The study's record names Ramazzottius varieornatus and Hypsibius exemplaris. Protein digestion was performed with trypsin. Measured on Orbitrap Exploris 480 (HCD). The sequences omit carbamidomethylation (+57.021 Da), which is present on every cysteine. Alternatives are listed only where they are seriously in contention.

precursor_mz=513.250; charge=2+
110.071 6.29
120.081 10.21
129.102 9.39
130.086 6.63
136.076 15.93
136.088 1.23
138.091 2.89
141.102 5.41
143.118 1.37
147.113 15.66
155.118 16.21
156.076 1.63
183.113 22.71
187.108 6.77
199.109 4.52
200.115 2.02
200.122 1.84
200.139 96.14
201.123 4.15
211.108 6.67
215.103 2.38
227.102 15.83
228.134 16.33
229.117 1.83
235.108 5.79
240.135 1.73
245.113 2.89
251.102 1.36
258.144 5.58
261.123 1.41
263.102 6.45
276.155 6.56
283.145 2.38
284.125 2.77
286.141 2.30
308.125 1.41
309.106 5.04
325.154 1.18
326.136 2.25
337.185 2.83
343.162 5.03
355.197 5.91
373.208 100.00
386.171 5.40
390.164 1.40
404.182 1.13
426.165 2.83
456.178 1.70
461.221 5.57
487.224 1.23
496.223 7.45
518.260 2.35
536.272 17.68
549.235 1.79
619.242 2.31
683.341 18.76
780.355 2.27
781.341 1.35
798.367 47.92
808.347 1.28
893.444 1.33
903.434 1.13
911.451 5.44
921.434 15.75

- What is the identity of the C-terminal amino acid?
  K (lysine).

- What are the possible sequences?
  NLDFYPEK
Confidence in the match: 99%

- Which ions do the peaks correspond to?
  373.208 → y3+
200.139 → a2+
798.367 → y6+
683.341 → y5+
536.272 → y4+
228.134 → b2+
136.076 → imm Y
227.102 → int. PE
147.113 → y1+
120.081 → imm F
129.102 → y1-H2O+
211.108 → b2-NH3+
130.086 → y1-NH3+
276.155 → y2+
263.102 → int. DF
355.197 → y3-H2O+
235.108 → int. DF-CO
258.144 → y2-H2O+
911.451 → y7+
343.162 → b3+
199.109 → int. PE-CO
201.123 → int. LD-CO
426.165 → int. DFY
518.260 → y4-H2O+
780.355 → y6-H2O+
326.136 → b3-NH3+
229.117 → int. LD
261.123 → int. YP
390.164 → int. YPE
781.341 → y6-NH3+
893.444 → y7-H2O+
325.154 → b3-H2O+